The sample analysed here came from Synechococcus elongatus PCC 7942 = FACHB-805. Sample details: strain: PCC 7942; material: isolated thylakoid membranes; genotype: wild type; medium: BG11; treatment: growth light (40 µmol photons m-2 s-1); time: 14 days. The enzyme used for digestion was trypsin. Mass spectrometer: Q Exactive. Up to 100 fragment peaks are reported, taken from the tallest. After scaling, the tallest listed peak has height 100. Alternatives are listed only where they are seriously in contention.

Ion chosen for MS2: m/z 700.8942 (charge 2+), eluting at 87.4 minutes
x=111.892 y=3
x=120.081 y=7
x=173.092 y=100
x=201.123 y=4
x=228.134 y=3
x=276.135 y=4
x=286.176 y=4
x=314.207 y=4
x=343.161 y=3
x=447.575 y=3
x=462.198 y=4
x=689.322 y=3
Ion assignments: 120.081 [F immonium], 173.092 [y2], 201.123 [int TV], 228.134 [b3], 276.135 [int FQ], 286.176 [y3], 314.207 [int ITV], 343.161 [b4], 462.198 [int DFQA], 689.322 [b7]
Shortlist: {"GGIDFQAITVLLPG": "90%"}
Modified residues: none | Error: +1.9 ppm | Bonds covered: 5 of 13 | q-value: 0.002 | Species: Synechococcus elongatus | Neutral mass: 1399.774 Da | Cleavage: one end was not made by the enzyme | Stretches of unproven order: G1-I3, F5-A7, I8-L11, P13-G14